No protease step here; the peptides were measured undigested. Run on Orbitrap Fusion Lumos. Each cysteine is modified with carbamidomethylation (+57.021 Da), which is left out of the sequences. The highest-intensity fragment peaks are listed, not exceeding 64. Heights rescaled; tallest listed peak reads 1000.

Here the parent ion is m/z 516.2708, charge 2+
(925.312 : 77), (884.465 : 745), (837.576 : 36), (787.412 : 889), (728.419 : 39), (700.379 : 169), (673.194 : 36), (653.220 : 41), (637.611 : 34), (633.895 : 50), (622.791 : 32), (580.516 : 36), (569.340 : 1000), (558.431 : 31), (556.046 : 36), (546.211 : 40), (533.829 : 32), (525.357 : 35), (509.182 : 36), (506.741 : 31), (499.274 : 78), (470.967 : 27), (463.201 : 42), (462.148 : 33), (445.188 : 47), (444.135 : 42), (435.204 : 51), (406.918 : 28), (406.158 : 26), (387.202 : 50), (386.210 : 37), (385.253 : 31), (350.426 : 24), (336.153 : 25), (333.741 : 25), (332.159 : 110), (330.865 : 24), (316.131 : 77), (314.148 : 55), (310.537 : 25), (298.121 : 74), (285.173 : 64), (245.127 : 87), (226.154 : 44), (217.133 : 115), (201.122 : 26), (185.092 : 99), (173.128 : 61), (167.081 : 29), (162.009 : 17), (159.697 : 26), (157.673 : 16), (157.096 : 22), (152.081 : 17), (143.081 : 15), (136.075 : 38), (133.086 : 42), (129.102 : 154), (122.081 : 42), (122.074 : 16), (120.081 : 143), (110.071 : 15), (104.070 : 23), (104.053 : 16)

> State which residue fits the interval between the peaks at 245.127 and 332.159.
A residue mass of 87.032, that of serine (S), matches the observed gap of 87.032.

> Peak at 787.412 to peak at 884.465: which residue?
With a residue mass of 97.053, proline (P) matches the gap of 97.053.

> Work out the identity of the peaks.
* 385.253 = y3+ +PRL
* 569.340 = y5+ +PS
* 285.173 = y5++
* 700.379 = y6+ +M
* 787.412 = y7+ +S
* 884.465 = y8+ +P
* 245.127 = b2+ +FP
* 332.159 = b3+ +S
* 463.201 = b4+ +M
* 314.148 = b3-H2O+
* 445.188 = b4-H2O+
* 217.133 = a2+
* 435.204 = a4+
* 157.096 = int. PS-CO
* 167.081 = int. PS-H2O
* 185.092 = int. PS
* 298.121 = int. PSM-H2O
* 316.131 = int. PSM
* 104.053 = M immonium
* 120.081 = F immonium

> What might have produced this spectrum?
#1 FPSMPSPRL [confident, 99%]

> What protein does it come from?
Max-interacting protein 1 (MXI1, P50539), residues 34 to 42.

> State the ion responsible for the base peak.
The annotation at m/z 569.340 is y5+, which stands for the last 5 residues (PSPRL), charge 1+.

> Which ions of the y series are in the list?
y3, y5, y6, y7 and y8.